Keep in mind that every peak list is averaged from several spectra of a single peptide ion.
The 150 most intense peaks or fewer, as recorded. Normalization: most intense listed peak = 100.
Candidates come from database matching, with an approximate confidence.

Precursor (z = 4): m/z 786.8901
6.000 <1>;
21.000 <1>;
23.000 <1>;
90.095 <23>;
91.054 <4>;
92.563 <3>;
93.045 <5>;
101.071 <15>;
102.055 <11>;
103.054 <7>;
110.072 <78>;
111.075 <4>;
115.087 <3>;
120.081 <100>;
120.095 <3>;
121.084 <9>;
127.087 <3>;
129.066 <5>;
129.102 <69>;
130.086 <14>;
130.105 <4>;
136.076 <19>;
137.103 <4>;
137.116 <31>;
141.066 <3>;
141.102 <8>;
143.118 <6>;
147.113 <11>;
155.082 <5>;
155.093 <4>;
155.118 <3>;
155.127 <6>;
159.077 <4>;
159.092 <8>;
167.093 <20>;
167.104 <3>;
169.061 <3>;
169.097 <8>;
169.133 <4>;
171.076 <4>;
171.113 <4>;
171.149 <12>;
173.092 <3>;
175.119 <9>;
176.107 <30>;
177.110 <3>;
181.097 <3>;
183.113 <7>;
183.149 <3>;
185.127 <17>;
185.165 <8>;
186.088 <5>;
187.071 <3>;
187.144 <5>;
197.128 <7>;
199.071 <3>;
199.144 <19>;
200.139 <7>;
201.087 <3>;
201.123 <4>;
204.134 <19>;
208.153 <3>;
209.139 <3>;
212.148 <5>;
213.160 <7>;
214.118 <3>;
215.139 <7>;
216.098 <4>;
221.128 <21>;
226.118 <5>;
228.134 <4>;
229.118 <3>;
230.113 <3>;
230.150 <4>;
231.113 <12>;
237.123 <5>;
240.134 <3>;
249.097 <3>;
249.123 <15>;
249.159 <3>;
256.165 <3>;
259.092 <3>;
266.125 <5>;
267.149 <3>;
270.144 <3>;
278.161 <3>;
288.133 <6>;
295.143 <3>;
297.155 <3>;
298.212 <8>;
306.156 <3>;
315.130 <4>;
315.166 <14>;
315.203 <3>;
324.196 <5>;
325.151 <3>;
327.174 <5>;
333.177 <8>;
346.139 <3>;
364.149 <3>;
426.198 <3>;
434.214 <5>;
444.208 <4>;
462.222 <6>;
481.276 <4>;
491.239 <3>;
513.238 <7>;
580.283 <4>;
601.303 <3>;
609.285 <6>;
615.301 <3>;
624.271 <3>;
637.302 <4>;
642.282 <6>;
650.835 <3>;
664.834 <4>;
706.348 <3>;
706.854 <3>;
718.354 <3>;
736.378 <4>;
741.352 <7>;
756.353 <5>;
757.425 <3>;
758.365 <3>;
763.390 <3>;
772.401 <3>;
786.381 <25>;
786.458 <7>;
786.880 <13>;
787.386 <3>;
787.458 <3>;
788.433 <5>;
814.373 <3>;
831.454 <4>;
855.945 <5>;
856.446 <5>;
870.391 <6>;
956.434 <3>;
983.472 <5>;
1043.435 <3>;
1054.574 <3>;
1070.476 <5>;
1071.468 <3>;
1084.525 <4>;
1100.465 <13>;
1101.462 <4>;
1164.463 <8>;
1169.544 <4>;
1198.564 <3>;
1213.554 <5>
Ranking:
- FTDTKGK[Carbamidomethyl]EQHVTIPAHQVNAEFFEEGK 30%
- FTDTK[Carbamidomethyl]GKEQHVTIPAHQVNAEFFEEGK 30%
- FTDTKGKEQH[Carbamidomethyl]VTIPAHQVNAEFFEEGK 25%
- FTDTKGKE[Carbamidomethyl]QHVTIPAHQVNAEFFEEGK 5%
Positional isomers that this scan does not fully resolve.
Protein: Glutamine synthetase (glnA, P0A9C5)
Location: 22-48
Fragment annotation (top candidate): 101.071 is immonium Q, 102.055 is immonium E, 110.072 is immonium H, 111.075 is immonium H 13C, 120.081 is immonium F, 121.084 is immonium F 13C, 129.102 is y1-H2O+, 130.086 is y1-NH3+, 130.105 is y1-H2O+ 13C, 147.113 is y1+, 167.093 is y3++, 204.134 is y2+, 221.128 is a2+, 231.113 is b2-H2O+, 249.123 is b2+, 306.156 is int(PAH), 315.130 is int(NAE), 315.166 is y3-H2O+, 333.177 is y3+, 346.139 is b3-H2O+, 364.149 is b3+, 434.214 is int(PAHQ), 444.208 is y4-H2O+, 462.222 is y4+, 580.283 is int(K[Carbamidomethyl]EQH), 609.285 is y5+, 615.301 is b10++, 664.834 is b11++, 706.348 is b12-H2O++, 706.854 is b12-H2O++ 13C, 756.353 is y6+, 763.390 is b13-NH3++, 786.880 is prec++++, 855.945 is b15++, 856.446 is b15++ 13C, 956.434 is y8+, 1070.476 is y9+, 1071.468 is y9+ 13C, 1169.544 is y10+

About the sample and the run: Taxon: Escherichia coli. Spectra were acquired by HCD fragmentation.